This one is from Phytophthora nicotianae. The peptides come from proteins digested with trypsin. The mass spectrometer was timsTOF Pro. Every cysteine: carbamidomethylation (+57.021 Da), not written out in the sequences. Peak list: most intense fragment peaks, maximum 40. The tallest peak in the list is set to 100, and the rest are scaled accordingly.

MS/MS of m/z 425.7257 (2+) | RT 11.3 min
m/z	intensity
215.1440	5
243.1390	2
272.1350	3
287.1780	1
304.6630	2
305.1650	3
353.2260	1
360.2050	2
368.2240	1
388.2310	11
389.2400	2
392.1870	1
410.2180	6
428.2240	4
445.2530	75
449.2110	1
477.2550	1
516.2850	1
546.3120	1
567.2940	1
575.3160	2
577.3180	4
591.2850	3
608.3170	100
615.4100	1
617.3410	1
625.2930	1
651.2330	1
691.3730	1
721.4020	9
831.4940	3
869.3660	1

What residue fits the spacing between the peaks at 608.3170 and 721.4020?
Delta = 113.0850; match: leucine or isoleucine (L/I) (residue mass 113.0841).

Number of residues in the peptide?
Residues: 7.

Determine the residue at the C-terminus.
R, that is, arginine.

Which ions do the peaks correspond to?
y2-NH3 272.1350
y5++ 304.6630
y3 388.2310
y4-NH3 428.2240
y4 445.2530
y5-NH3 591.2850
y5 608.3170
y6 721.4020

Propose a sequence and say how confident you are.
{"ELYGVNR": "99%"}

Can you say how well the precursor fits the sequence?
Compared with the calculated m/z (425.7245), the error amounts to +2.8 ppm.

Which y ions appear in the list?
y3, y4, y5 and y6.